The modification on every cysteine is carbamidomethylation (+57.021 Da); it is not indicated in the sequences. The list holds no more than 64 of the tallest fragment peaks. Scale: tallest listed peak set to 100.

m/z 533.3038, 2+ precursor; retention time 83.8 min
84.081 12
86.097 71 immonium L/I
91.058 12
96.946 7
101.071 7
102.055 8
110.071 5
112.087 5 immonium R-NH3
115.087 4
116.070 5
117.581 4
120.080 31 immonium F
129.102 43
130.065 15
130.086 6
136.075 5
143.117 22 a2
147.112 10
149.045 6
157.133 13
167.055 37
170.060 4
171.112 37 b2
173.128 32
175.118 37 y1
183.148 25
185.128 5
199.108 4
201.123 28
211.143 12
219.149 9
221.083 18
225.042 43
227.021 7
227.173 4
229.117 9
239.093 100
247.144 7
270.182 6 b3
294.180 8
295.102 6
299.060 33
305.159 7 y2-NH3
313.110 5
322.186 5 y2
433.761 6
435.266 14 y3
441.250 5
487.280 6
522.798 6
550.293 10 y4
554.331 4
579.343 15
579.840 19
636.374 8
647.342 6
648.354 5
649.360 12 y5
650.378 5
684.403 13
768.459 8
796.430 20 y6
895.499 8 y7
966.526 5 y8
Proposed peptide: VAVFVDLFR
Estimated confidence: 99%
Precursor mass error: -8.3 ppm
Source protein: histidine kinase (NITMOv2_2702, A0A0K2GDT8)
Organism: Nitrospira moscoviensis
Order not shown by the fragments: none

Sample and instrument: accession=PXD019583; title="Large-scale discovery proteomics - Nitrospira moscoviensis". The analysed material came from Nitrospira moscoviensis. Conditions of this sample: run type: fraction series; strain: M-1; genome: NZ_CP011801.1; material: cells; medium: NOB mineral salts medium with nitrite; setting: membrane bioreactor, steady state; extract: soluble protein fraction, high pH reversed-phase fractionated; fraction: high pH fraction 8. The protease here was trypsin. Instrument of acquisition: Q Exactive.